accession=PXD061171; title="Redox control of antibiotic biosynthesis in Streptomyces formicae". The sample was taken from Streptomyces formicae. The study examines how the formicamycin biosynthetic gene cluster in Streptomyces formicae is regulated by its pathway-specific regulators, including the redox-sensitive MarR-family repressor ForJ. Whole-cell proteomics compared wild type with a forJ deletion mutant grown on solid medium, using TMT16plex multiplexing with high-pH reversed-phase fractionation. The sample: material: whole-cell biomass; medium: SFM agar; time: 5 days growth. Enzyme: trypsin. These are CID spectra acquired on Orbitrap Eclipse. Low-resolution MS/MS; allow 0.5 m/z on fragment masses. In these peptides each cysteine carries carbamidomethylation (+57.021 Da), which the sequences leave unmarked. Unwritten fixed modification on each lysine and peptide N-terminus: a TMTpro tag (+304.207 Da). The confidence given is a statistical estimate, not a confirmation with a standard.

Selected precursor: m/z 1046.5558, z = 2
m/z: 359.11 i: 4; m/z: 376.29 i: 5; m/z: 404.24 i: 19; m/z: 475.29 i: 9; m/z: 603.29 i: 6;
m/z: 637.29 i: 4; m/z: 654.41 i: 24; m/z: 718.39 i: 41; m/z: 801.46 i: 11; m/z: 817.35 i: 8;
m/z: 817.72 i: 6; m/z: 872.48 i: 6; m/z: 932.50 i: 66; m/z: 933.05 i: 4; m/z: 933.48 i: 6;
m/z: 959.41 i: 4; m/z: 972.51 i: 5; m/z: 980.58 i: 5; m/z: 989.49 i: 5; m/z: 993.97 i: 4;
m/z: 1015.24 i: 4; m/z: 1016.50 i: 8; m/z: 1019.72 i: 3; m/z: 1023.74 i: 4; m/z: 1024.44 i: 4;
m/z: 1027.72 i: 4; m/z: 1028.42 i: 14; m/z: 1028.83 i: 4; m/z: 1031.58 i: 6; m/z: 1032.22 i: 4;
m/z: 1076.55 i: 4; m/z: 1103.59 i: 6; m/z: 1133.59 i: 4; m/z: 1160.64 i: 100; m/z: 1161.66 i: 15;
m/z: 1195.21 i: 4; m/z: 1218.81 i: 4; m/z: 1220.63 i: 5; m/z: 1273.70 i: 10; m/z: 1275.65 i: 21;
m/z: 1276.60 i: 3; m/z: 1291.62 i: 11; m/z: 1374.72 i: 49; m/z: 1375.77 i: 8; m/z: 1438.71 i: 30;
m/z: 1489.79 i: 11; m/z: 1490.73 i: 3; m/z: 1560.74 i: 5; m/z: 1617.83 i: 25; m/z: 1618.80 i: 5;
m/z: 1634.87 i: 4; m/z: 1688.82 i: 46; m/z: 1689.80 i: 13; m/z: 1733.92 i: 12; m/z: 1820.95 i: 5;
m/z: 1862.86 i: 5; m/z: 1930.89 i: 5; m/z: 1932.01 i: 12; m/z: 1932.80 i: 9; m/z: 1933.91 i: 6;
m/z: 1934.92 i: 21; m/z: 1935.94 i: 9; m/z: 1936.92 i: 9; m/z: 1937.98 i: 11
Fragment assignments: {"359.11": "y3", "654.41": "y6", "801.46": "y7", "872.48": "y8", "1016.50": "y10", "1103.59": "y11", "1160.64": "y12", "1275.65": "y13", "1374.72": "y14", "1489.79": "y15", "1560.74": "y16", "1617.83": "y17", "1688.82": "y18", "404.24": "b1", "475.29": "b2", "603.29": "b4", "718.39": "b5", "817.35": "b6", "932.50": "b7", "989.49": "b8", "1076.55": "b9", "1133.59": "b10", "1220.63": "b11", "1291.62": "b12", "1438.71": "b13", "1634.87": "b15", "1733.92": "b16", "1820.95": "b17", "637.29": "y6-17", "972.51": "b8-17", "1273.70": "b12-18", "376.29": "a1", "1161.66": "y12 13C", "1276.60": "y13 13C", "1375.77": "y14 13C", "1490.73": "y15 13C", "1618.80": "y17 13C", "1689.80": "y18 13C"}
Peptide: VAGADVDGSGSAFPVVSPR, 99%
Chemical formula: C85[13C]7H147N23[15N]2O30
Mass error: +2.4 ppm
Bonds covered: 16 of 18
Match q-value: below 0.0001
Protein match: Aldehyde dehydrogenase (KY5_2591, A0A291Q7D2)
Protein positions: 32-50
Order not shown by the fragments: P14-V15, P18-R19